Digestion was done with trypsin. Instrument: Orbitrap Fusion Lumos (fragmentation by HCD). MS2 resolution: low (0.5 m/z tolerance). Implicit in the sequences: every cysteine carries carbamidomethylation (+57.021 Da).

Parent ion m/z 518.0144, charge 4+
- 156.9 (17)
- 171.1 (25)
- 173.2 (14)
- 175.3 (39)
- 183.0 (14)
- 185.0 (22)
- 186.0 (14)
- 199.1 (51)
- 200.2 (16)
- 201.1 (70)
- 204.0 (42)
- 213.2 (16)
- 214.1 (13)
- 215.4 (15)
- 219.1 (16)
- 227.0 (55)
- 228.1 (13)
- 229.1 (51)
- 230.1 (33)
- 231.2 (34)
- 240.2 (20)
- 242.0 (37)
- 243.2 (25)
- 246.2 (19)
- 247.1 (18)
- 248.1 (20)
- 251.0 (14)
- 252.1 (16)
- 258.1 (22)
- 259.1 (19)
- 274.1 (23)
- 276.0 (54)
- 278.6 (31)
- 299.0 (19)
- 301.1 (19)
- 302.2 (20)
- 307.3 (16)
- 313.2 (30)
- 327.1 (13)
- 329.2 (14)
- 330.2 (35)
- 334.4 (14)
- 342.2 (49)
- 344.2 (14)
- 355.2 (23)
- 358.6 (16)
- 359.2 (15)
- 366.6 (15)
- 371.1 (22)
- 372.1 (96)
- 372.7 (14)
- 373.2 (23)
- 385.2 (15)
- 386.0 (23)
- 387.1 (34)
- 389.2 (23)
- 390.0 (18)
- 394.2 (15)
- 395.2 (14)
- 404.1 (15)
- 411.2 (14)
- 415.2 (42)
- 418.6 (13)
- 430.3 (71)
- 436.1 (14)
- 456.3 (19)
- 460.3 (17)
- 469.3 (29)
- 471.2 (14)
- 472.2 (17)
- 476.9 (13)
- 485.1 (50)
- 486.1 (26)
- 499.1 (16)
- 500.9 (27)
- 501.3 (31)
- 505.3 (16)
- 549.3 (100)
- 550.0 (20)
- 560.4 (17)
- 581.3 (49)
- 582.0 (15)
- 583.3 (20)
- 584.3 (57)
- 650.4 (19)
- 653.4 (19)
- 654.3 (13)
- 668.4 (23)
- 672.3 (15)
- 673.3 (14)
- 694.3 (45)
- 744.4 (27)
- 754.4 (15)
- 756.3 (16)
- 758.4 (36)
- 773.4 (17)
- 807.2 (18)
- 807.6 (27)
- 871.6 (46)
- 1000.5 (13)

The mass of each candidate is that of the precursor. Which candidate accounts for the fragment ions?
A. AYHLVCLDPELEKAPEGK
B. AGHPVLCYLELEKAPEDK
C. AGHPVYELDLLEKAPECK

(A)

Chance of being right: 0.99
Matched peaks:
* 204.0 = y2
* 430.3 = y4
* 501.3 = y5
* 758.4 = y7
* 871.6 = y8
* 1000.5 = y9
* 500.9 = y9^2+
* 549.3 = y10^2+
* 372.1 = b3
* 485.1 = b4
* 584.3 = b5
* 744.4 = b6
* 372.7 = b6^2+
* 344.2 = a3